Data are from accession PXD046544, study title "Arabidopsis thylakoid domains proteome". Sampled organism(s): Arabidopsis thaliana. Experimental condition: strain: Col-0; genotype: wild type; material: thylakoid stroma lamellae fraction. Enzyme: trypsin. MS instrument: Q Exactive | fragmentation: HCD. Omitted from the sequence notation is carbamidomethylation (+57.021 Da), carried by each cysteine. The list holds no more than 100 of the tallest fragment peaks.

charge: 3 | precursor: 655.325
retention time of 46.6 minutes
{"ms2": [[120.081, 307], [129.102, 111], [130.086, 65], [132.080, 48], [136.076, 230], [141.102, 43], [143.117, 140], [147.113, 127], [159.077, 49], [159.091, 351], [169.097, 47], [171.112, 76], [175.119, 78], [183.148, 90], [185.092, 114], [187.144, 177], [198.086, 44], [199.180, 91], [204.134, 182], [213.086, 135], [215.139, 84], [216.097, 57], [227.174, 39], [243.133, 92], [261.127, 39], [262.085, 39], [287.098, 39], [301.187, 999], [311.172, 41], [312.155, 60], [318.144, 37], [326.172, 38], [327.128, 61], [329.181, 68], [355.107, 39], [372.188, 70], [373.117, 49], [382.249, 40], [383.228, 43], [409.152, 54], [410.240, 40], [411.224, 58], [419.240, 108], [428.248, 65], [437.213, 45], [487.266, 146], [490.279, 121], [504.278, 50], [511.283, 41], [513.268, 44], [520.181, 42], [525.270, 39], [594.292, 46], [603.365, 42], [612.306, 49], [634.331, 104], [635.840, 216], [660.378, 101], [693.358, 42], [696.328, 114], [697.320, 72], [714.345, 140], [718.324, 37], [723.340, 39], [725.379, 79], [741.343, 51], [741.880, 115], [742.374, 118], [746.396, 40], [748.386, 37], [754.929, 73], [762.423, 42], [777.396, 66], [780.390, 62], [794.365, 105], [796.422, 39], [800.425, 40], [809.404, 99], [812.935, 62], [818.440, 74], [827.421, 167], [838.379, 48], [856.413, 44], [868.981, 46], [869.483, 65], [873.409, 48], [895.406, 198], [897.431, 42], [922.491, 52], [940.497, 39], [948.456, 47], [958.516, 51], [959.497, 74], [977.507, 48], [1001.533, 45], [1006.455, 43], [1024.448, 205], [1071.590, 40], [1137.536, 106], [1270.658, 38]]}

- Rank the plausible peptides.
  QSLVN[Deamidated]GGGIIETCFWPGK
Probability correct: 0.90
Not ruled out: none

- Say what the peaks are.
  301.187	y3
159.091	imm(W)
120.081	imm(F)
1024.448	y8
895.406	y7
204.134	y2
827.421	b9
487.266	y4
714.345	b8
143.117	int GI-CO
147.113	y1
696.328	b8-H2O
129.102	y1-H2O
1137.536	y9
794.365	y6
634.331	y5
809.404	b9-H2O
243.133	int IE
199.180	int II-CO
215.139	int IE-CO
171.112	int GI
697.320	b8-NH3
329.181	b3
130.086	y1-NH3
428.248	b4
312.155	b3-NH3
411.224	b4-NH3
216.097	b2
409.152	int TCF
922.491	b10-H2O
198.086	b2-H2O
1006.455	y8-H2O
311.172	b3-H2O
410.240	b4-H2O
227.174	int II
940.497	b10
287.098	int N[Deamidated]GGG
525.270	b5-H2O
262.085	int TC

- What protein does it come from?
  Lipoxygenase 2, chloroplastic (LOX2, P38418), residues 599 to 616 (not unique: other genes encoding it, 4).